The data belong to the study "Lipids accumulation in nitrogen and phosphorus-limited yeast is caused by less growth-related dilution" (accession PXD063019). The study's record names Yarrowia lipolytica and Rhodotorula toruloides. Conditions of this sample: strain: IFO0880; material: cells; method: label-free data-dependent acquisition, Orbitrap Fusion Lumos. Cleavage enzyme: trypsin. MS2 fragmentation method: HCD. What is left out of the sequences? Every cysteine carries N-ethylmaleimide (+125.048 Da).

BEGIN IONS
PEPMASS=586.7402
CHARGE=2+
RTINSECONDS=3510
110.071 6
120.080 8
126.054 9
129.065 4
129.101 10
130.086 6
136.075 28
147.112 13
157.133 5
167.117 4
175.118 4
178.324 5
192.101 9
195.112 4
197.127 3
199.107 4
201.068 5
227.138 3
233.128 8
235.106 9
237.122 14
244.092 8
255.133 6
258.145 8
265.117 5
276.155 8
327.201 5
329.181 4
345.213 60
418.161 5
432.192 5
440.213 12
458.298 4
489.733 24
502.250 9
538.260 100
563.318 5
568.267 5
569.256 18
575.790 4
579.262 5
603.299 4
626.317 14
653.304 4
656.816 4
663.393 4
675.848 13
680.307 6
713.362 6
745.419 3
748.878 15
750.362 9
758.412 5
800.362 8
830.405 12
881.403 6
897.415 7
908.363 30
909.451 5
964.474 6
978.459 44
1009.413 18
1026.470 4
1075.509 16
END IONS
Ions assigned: 147.112 y1 | 432.192 y3 | 579.262 y4 | 680.307 y5 | 908.363 y6 | 1009.413 y7 | 265.117 b2 | 129.101 y1-H2O | 130.086 y1-NH3 | 237.122 a2 | 120.080 immonium F | 136.075 immonium Y
Candidate: YTCTFCGK, near certain, 99%
Mods: only the fixed ones
Elemental formula: C52H73N11O16S2
Monoisotopic mass: 1171.4678 Da
Precursor mass error: -1.7 ppm
Backbone bonds with an ion: 6 of 7
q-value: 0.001
From protein: 60S ribosomal protein L37a (FGENESH: predicted gene_2.640, A0A061BBT3)
Protein's organism: Rhodotorula toruloides
Termini: one end was not made by the enzyme